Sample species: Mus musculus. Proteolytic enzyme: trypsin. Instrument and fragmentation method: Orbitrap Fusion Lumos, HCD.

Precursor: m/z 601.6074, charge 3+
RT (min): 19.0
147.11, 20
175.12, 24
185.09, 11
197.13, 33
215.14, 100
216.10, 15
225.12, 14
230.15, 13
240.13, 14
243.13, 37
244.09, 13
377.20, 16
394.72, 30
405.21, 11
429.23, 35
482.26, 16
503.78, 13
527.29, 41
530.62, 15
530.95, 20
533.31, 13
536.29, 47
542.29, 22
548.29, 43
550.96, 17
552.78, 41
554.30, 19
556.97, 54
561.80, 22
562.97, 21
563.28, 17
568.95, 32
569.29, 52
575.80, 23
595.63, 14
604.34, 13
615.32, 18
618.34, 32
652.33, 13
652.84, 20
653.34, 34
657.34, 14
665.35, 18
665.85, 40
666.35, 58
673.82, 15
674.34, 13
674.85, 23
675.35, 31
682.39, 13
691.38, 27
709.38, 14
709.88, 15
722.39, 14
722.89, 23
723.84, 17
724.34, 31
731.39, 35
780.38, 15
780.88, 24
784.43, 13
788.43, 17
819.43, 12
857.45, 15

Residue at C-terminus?
Residue: arginine (R).

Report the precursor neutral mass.
The calculation (m/z − 1.00728) × 3 returns 1801.800 Da.

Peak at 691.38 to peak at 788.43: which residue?
The gap equals 97.05 and corresponds to proline (P), which has a residue mass of 97.05.

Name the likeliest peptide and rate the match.
NEKLS[+79.9663]PVS[+79.9663]PSAKTER, 0.99

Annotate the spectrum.
- parent-H3PO4 3+ M+1, 569.29
- y10-H3PO4 2+, 527.29
- y8-H3PO4 2+, 429.23
- parent-H3PO4 3+, 568.95
- y7 2+, 394.72
- y6, 691.38
- y1, 175.12
- b5-H3PO4, 554.30
- y7, 788.43
- y8-H3PO4, 857.45
- a2, 216.10
- b2, 244.09
- y6-NH3, 674.34
- y5, 604.34
- y4, 533.31
- y3, 405.21

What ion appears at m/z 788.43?
For m/z 788.43, the assignment is y7: the last 7 residues (PSAKTER), charge 1+.

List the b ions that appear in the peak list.
b2.

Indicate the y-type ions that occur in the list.
y1, y3, y4, y5, y6 and y7.

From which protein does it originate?
Ankyrin-2 (Ank2, Q8C8R3), residues 1812 to 1826.